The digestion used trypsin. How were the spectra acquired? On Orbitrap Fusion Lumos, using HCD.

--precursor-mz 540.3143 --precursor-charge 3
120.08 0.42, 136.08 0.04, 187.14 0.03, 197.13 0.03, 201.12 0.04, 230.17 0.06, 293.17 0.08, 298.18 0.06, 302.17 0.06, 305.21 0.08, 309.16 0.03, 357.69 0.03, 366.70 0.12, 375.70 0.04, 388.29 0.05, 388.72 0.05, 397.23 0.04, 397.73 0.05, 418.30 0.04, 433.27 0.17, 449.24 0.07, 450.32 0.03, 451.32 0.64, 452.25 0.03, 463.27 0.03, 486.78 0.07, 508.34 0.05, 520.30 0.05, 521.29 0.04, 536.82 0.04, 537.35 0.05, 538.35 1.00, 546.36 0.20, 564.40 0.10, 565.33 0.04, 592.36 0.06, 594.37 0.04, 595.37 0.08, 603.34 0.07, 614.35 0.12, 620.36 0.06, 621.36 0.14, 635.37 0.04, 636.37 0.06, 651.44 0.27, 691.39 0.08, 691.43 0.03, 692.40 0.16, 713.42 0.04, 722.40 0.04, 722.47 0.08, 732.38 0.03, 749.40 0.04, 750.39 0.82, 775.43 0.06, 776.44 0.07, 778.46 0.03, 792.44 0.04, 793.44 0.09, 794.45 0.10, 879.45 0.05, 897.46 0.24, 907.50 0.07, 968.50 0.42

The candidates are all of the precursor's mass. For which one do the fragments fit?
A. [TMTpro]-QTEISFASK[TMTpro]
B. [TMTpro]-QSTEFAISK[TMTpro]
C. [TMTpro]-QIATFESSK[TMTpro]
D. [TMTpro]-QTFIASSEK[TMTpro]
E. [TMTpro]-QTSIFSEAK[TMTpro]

Option: B; peptide: [TMTpro]-QSTEFAISK[TMTpro].

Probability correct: 0.99
Fragment ions: 120.08 imm(F); 201.12 internal IS; 305.21 whole tag; 433.27 b1; 451.32 y1; 520.30 b2; 538.35 y2; 603.34 b3-H2O; 621.36 b3; 651.44 y3; 722.40 a4; 722.47 y4; 732.38 b4-H2O; 750.39 b4; 879.45 b5-H2O; 897.46 b5; 968.50 b6